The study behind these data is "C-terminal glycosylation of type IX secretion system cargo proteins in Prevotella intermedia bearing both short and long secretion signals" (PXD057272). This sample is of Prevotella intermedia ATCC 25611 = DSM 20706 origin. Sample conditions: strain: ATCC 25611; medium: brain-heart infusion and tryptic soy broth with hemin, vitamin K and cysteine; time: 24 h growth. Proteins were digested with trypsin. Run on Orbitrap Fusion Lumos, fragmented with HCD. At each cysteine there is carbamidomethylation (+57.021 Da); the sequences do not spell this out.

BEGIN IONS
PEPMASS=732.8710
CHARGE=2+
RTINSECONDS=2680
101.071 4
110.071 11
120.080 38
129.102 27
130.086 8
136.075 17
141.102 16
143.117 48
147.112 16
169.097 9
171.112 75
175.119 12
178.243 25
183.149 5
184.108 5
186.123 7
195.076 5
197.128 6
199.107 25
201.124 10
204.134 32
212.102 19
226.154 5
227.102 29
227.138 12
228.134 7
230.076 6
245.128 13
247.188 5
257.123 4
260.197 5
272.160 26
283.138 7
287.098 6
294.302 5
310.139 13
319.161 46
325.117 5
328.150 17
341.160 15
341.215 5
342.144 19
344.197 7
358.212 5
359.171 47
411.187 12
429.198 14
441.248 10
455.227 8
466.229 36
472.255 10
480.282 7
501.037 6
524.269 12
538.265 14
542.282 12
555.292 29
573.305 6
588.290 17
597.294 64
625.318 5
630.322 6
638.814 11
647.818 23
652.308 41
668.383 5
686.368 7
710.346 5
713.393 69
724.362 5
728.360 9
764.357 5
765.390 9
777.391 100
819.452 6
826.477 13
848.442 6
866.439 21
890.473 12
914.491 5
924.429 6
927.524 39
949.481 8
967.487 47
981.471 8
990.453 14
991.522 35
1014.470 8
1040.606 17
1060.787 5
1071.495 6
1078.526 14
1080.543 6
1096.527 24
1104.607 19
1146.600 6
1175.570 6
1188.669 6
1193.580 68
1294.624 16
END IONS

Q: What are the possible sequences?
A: AVTPETTIWFDGK
Probability: 99%

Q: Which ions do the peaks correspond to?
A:
120.08  imm(F)
129.10  y_1-H2O
130.09  y_1-NH3
143.12  a_2
147.11  y_1
171.11  b_2
186.12  y_2-H2O
199.11  int. TP
201.12  int. VT
204.13  y_2
227.10  int. PE
272.16  b_3
310.14  int. TPE-H2O
319.16  y_3
328.15  int. TPE
429.20  int. TPET
466.23  y_4
542.28  int. PETTI
588.29  y_10-H2O++
597.29  y_10++
638.81  y_11-H2O++
647.82  y_11++
652.31  y_5
724.36  parent-NH3++
728.36  int. PETTIW
765.39  y_6
866.44  y_7
949.48  y_8-H2O
967.49  y_8
1078.53  y_9-H2O
1096.53  y_9
1175.57  y_10-H2O
1193.58  y_10
1294.62  y_11
Apparently also in the isolation window: NPFLTIPTSVM[Oxidation]AR [z=2] - y_1 175.12, b_2 212.10, b_3 359.17, b_4 472.26, b_5 573.31, y_7 777.39, y_8 890.47, y_9 991.52, y_10 1104.61